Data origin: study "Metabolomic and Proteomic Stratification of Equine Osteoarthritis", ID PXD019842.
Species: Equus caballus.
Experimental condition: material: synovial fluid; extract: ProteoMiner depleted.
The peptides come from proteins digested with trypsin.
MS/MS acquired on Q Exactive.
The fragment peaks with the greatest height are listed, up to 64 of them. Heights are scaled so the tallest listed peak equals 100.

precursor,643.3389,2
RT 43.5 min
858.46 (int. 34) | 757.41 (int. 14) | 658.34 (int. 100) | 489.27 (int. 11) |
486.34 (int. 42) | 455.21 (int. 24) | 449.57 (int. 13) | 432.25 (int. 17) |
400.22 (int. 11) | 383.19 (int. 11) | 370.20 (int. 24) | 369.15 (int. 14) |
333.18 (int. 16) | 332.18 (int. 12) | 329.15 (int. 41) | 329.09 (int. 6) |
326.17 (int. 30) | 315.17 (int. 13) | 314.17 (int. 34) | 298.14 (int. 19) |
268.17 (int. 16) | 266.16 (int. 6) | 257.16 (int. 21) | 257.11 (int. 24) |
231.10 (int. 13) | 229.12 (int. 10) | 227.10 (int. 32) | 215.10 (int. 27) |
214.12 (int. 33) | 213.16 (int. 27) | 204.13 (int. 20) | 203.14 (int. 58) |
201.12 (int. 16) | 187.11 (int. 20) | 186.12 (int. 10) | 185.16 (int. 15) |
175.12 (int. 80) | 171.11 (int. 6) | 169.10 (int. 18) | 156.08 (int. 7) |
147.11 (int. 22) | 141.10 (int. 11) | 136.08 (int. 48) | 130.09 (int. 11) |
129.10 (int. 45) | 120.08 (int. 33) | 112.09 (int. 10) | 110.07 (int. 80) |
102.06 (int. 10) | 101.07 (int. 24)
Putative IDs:
1. GGVDVTVPEVEGK (99%)
Modified residues: none
Chemical formula: C55H92N14O21
Calculated monoisotopic mass: 1284.6561 Da
Mass error: +5.5 ppm
Source protein: AHNAK nucleoprotein (AHNAK, A0A3Q2HJF2)
Residues: 585-597
Protein's organism: Equus caballus
Residues the ladder does not order: G1-V3, P8-E9
Matched peaks:
102.06: imm(E)
129.10: y1-H2O
130.09: y1-NH3
147.11: y1
186.12: a3
187.11: y2-NH3
204.13: y2
214.12: b3
314.17: VDV internal
315.17: y3-H2O
326.17: VPE internal
329.15: b4
333.18: y3
432.25: y4
455.21: PEVE internal
658.34: y6
757.41: y7
858.46: y8